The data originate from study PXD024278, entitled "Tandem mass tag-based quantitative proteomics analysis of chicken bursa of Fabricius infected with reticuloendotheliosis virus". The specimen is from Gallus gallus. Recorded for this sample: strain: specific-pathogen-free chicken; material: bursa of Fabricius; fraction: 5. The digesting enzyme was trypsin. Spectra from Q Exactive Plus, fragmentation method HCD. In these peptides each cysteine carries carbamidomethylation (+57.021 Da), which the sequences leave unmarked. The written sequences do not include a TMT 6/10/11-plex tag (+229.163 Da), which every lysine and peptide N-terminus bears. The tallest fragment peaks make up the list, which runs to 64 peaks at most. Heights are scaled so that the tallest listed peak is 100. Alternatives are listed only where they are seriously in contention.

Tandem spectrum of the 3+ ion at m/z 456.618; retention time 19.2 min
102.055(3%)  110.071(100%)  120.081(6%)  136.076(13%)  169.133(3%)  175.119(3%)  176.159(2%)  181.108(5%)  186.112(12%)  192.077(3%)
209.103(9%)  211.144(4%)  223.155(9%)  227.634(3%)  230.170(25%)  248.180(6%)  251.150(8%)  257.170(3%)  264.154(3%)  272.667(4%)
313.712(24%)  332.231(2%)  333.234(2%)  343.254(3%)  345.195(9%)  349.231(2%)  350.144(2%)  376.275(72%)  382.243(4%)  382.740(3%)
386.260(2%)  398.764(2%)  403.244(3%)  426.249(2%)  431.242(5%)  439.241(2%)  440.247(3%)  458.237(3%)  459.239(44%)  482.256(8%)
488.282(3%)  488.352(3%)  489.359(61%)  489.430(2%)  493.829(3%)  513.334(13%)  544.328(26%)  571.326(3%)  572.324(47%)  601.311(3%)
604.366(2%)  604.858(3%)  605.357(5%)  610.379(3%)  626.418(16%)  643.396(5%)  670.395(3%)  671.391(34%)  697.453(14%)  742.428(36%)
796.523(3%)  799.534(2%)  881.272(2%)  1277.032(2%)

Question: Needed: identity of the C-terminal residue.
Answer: The residue is lysine (K).

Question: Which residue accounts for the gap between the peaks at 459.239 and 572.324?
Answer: The residue matching the gap of 113.085 is leucine or isoleucine (L/I), residue mass 113.084.

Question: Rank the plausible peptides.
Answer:
1. DNIVAHLK, 0.99

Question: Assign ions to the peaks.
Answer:
| m/z | ion |
|---|---|
| 376.275 | y1 +K |
| 489.359 | y2 +L |
| 626.418 | y3 +H |
| 313.712 | y3(2+) |
| 697.453 | y4 +A |
| 349.231 | y4(2+) |
| 796.523 | y5 +V |
| 398.764 | y5(2+) |
| 345.195 | b1 +D |
| 459.239 | b2 +N |
| 572.324 | b3 +I |
| 671.391 | b4 +V |
| 742.428 | b5 +A |
| 440.247 | b6(2+) +H |
| 431.242 | a2 |
| 544.328 | a3 |
| 643.396 | a4 |
| 181.108 | int AH-28 |
| 209.103 | int AH |
| 223.155 | int HL-28 |
| 251.150 | int HL |
| 110.071 | H immonium |
| 230.170 | cleaved tag |

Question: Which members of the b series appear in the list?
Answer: b1, b2, b3, b4, b5 and b6.

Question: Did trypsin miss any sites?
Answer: Count: 0.

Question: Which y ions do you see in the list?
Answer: y1, y2, y3, y4 and y5.